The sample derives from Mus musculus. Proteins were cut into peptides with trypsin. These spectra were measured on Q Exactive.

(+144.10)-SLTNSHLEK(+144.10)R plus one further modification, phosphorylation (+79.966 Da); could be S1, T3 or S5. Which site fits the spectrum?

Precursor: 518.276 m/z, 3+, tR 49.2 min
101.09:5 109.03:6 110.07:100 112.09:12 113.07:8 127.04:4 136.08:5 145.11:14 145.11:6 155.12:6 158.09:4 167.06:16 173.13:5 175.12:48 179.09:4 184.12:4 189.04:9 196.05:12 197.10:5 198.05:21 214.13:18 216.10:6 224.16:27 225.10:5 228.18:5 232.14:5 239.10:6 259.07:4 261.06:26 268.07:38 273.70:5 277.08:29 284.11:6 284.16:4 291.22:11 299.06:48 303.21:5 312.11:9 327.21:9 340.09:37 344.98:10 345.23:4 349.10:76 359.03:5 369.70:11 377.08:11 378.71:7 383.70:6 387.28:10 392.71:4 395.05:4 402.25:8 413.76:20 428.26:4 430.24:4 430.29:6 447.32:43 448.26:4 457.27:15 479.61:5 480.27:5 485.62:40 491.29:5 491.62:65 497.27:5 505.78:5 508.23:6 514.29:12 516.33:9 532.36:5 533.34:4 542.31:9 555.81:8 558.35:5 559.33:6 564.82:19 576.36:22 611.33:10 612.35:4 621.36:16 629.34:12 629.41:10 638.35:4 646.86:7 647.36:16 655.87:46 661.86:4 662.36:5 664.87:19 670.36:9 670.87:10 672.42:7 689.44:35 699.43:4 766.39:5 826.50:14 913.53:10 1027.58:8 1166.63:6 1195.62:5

The site of modification is S1; the peptide is (+144.10)-S(+79.97)LTNSHLEK(+144.10)R. The evidence from b1 at 312.11, y8(2+) at 564.82 and y9(2+) at 621.36 fits S1 and not T3. With the modification on S1 there is a fit to y6(2+) at 457.27, y8(2+) at 564.82 and y9(2+) at 621.36; with it on S5 there is not.

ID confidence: 95%
Fragment ions:
mz,ion
175.12,y1 +R
447.32,y2 +K(+144.10)
224.16,y2(2+)
576.36,y3 +E
689.44,y4 +L
345.23,y4(2+)
826.50,y5 +H
413.76,y5(2+)
913.53,y6 +S
457.27,y6(2+)
1027.58,y7 +N
514.29,y7(2+)
564.82,y8(2+) +T
621.36,y9(2+) +L
312.11,b1 +(+144.10)-S(+79.97)
158.09,y1-NH3
430.29,y2-NH3
558.35,y3-H2O
559.33,y3-NH3
672.42,y4-NH3
448.26,y6-H2O(2+)
505.78,y7-NH3(2+)
555.81,y8-H2O(2+)
612.35,y9-H2O(2+)
327.21,b2-H3PO4
428.26,b3-H3PO4
508.23,b3-H2O
542.31,b4-H3PO4
629.34,b5-H3PO4
766.39,b6-H3PO4
383.70,b6-H3PO4(2+)
284.11,a1
485.62,parent-H3PO4(3+)
197.10,internal SH-CO
216.10,internal TN
225.10,internal SH
402.25,internal EK(+144.10)
110.07,immonium H
112.09,immonium R-NH3
145.11,cleaved tag